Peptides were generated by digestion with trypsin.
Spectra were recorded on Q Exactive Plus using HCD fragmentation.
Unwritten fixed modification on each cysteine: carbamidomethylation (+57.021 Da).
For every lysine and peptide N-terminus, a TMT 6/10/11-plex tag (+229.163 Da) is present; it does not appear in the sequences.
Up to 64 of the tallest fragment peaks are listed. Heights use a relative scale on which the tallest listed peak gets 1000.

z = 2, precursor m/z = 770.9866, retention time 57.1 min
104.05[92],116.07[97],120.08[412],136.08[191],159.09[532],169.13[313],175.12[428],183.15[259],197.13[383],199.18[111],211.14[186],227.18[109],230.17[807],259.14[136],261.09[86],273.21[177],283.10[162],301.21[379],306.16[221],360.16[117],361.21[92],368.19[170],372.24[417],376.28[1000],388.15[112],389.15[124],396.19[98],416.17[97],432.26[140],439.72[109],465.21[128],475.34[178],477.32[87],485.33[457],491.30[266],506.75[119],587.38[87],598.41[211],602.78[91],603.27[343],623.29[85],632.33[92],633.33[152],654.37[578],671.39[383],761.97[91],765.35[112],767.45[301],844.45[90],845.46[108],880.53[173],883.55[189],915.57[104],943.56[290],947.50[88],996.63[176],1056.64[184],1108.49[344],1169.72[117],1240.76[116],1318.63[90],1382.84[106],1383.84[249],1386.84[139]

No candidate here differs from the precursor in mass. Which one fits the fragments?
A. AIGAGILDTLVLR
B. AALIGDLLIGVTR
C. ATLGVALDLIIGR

The peptide is AALIGDLLIGVTR (B). Matched b and y fragment ions: 3 for A, 12 for B and 3 for C.

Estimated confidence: 99%
Assigned peaks: y1+ 175.12 | cleaved tag 230.17 | y2-NH3+ 259.14 | a1+ 273.21 | b1+ 301.21 | b2+ 372.24 | y4+ 432.26 | b3+ 485.33 | b4+ 598.41 | p-H2O++ 761.97 | b7+ 883.55 | y9+ 943.56 | b8+ 996.63 | y10+ 1056.64 | y11+ 1169.72 | y12+ 1240.76
Likely also present: M[+15.9949]VCELDDPLILIYDK (3+), giving y1+ 376.28 | y2+ 491.30 | y3+ 654.37 | b4+ 765.35 | y4+ 767.45 | y5+ 880.53 | b7+ 1108.49 | b9+ 1318.63